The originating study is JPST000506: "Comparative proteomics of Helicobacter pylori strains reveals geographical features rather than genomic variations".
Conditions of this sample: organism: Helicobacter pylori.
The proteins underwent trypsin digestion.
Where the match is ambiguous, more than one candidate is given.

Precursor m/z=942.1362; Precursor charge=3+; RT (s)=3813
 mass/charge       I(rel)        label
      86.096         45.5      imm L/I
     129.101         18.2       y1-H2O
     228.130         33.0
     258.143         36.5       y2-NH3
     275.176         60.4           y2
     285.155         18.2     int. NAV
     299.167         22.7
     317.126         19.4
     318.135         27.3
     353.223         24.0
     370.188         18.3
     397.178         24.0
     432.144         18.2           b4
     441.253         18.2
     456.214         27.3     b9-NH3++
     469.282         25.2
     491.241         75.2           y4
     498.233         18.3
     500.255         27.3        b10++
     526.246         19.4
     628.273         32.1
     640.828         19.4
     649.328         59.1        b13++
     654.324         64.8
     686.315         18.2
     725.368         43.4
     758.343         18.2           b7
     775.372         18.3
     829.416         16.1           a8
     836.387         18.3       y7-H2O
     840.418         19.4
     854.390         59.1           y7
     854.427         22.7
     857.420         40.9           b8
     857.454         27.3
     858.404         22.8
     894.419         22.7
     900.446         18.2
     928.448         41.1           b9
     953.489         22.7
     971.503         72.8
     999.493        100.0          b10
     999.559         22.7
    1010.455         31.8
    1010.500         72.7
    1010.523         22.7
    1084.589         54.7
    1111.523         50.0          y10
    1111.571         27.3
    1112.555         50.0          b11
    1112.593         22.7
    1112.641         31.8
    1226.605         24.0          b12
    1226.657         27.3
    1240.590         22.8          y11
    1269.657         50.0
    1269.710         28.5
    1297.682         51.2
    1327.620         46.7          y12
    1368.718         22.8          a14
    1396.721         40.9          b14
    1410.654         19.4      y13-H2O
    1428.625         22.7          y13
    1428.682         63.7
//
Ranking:
* NDSDGRLVAAINAVTSETGVEAYTDQK - near certain, 99%
Molecular formula: C117H190N34O47
Error: +12.2 ppm
Share of listed intensity explained: 45%
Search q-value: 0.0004
From protein: Flagellin A (flaA, P0A0S1)
Position in protein: 268-294
Organism: Helicobacter pylori
Order not shown by the fragments: N1-D4, G5-L7, T18-V20, E21-Y23, T24-D25, Q26-K27